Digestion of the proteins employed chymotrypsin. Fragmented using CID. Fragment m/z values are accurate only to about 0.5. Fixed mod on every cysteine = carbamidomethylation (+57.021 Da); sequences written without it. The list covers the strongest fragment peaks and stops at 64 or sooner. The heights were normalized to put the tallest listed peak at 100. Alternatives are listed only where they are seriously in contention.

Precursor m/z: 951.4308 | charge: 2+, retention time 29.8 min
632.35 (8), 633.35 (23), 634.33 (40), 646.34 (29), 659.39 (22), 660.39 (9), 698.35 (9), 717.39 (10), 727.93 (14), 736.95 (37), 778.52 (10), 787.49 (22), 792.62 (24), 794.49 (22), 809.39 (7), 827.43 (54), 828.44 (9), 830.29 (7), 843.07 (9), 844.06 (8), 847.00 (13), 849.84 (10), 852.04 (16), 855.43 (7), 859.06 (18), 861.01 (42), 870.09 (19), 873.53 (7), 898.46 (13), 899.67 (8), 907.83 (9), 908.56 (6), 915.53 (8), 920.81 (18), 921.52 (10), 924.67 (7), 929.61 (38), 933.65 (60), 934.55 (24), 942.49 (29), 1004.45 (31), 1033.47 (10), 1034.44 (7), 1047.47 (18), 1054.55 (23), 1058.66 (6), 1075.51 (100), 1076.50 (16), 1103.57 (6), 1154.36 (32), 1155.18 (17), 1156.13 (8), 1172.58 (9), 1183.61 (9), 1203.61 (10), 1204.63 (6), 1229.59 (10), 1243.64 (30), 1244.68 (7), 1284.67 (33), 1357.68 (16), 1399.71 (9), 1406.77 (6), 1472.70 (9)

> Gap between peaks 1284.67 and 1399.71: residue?
The spacing comes out at 115.04. That corresponds to aspartate (D), residue mass 115.03.

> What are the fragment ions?
mz,ion
827.43,y7
898.46,y8
1054.55,y9
1183.61,y10
1284.67,y11
1399.71,y12
794.49,y14++
859.06,y15++
1004.45,b9
1075.51,b10
1172.58,b11
1229.59,b12
1357.68,b13
1472.70,b14
736.95,b14++
787.49,b15++
861.01,b16++
809.39,y7-H2O
830.29,b8-H2O
1047.47,a10
942.49,parent-H2O++
828.44,y7 iso1
1076.50,b10 iso1

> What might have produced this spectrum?
GQESTDTERAPGKDTFY, very high